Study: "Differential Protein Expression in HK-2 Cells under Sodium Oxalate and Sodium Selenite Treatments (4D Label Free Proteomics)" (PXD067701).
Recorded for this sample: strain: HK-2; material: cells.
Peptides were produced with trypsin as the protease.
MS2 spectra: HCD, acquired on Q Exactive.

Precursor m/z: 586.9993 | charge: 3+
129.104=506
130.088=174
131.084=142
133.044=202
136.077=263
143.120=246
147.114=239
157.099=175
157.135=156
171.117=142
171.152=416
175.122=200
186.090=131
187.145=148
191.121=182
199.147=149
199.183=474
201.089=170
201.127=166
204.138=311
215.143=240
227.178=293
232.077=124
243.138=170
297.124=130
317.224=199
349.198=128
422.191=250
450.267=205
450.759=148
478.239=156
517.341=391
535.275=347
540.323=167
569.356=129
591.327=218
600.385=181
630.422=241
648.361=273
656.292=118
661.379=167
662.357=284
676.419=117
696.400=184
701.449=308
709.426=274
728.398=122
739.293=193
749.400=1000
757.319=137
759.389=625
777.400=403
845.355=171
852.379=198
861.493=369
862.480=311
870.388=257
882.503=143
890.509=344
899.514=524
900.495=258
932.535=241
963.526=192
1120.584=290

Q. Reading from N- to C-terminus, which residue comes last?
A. Lysine (K).

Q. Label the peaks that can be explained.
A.
147.114: y1 +K
204.138: y2 +G
317.224: y3 +L
517.341: y5 +SI
630.422: y6 +I
701.449: y7 +A
861.493: y8 +C[Carbamidomethyl]
932.535: y9 +A
1120.584: y11 +GM
199.147: b2 +VV
540.323: b6
696.400: b8 +VG
129.104: y1-H2O
130.088: y1-NH3
171.152: a2
133.044: immonium C(cam)

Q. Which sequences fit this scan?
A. VVGVGQVGMAC[Carbamidomethyl]AISILGK (prob. 0.99)

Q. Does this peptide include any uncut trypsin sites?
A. The peptide contains none.

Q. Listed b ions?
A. b2, b6 and b8.

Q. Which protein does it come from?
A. L-lactate dehydrogenase B chain (LDHB, P07195), residues 26 to 43.